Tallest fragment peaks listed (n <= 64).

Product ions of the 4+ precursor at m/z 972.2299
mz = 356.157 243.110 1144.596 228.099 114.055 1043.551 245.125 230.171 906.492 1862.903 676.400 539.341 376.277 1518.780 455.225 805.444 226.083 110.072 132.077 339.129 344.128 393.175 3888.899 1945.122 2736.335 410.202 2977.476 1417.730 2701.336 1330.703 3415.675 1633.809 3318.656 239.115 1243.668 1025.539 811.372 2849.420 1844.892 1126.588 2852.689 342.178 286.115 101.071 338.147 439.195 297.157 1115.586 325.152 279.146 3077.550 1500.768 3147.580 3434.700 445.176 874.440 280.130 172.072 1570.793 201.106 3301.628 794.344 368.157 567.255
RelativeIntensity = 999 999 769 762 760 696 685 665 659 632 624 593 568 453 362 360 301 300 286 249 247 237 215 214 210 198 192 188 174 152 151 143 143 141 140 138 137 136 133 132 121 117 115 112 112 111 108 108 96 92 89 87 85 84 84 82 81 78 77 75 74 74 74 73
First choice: [Acetyl]-ANQVNGNAVQLK[TMT6plex]EEEEPMDTSSVTHTEHYK[TMT6plex] - 0.99
Mods: acetylation on the N-terminus, a TMT 6/10/11-plex tag on K12 and a TMT 6/10/11-plex tag on K30
Molecular formula: C159[13C]8H263N43[15N]2O59S
Calculated mass: 3884.8893 Da
Matched intensity: 70%
Bond coverage: 17 of 29
Source protein: Heterogeneous nuclear ribonucleoprotein R (HNRNPR, O43390)
Location: 2-31
Protein's organism: Homo sapiens
Observed mass: 3884.890 Da
Marked peaks: 101.071 is imm Q; 110.072 is imm H; 114.055 is b1; 172.072 is int NG; 228.099 is b2; 230.171 is tag ion; 239.115 is int TH; 243.110 is int NQ; 286.115 is int NGN; 338.147 is b3-H2O; 339.129 is b3-NH3; 342.178 is int NQV; 344.128 is int PMD; 356.157 is b3; 368.157 is int HTE; 376.277 is y1; 445.176 is int PMDT; 455.225 is b4; 539.341 is y2; 676.400 is y3; 794.344 is b8-NH3; 805.444 is y4; 811.372 is b8; 906.492 is y5; 1025.539 is y6-H2O; 1043.551 is y6; 1126.588 is y7-H2O; 1144.596 is y7; 1243.668 is y8; 1330.703 is y9; 1417.730 is y10; 1500.768 is y11-H2O; 1518.780 is y11; 1633.809 is y12

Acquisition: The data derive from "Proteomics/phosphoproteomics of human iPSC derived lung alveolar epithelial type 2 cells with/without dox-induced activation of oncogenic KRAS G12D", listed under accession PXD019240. Taxon: Homo sapiens. Sample details: strain: iPSC line with NKX2-1 GFP and SFTPC tdTomato reporters; material: iPSC-derived alveolar epithelial type 2 cells; genotype: doxycycline-inducible KRAS G12D in AAVS1; extract: whole proteome; tmt mix: doxycycline vs vehicle. Cleaved with trypsin. Spectrometer: Q Exactive HF-X. Note that fragments of known charge are reported as if singly charged.